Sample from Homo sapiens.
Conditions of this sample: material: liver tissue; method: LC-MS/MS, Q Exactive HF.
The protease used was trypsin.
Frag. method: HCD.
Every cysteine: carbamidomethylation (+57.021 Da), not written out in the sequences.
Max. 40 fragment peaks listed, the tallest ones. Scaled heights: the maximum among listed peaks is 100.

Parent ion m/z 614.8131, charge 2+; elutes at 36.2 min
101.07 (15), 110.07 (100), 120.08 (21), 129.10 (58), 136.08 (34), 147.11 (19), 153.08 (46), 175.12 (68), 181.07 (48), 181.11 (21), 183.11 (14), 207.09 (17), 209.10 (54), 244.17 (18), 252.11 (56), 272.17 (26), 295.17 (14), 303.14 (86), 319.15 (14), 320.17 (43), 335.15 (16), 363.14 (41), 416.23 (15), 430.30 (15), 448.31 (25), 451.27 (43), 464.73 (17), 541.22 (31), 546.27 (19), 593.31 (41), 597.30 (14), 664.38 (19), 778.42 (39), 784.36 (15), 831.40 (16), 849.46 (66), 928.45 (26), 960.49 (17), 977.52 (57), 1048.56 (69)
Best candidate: (+43.01)-HAQANGFSVVR (99%)
Modifications: carbamylation on the N-terminus
Elemental formula: C52H81N19O16
Calculated mass: 1227.6109 Da
Precursor error: +0.6 ppm
Matched intensity: 49%
Cleavages seen: 6 of 10
Source protein: Methionine aminopeptidase 1 (METAP1, P53582)
Protein's organism: Homo sapiens
Measured neutral mass: 1227.612 Da
Stretches of unproven order: G6-V10
Marked peaks:
101.07 15 imm. Q
110.07 100 imm. H
120.08 21 imm. F
129.10 58 n/a
136.08 34 n/a
147.11 19 n/a
153.08 46 a1
175.12 68 y1
181.07 48 b1
181.11 21 n/a
183.11 14 n/a
207.09 17 n/a
209.10 54 n/a
244.17 18 n/a
252.11 56 b2
272.17 26 n/a
295.17 14 n/a
303.14 86 n/a
319.15 14 n/a
320.17 43 n/a
335.15 16 n/a
363.14 41 b3-NH3
416.23 15 y8-H2O^2
430.30 15 n/a
448.31 25 n/a
451.27 43 n/a
464.73 17 n/a
541.22 31 n/a
546.27 19 n/a
593.31 41 n/a
597.30 14 n/a
664.38 19 y6
778.42 39 y7
784.36 15 n/a
831.40 16 n/a
849.46 66 y8
928.45 26 n/a
960.49 17 y9-NH3
977.52 57 y9
1048.56 69 y10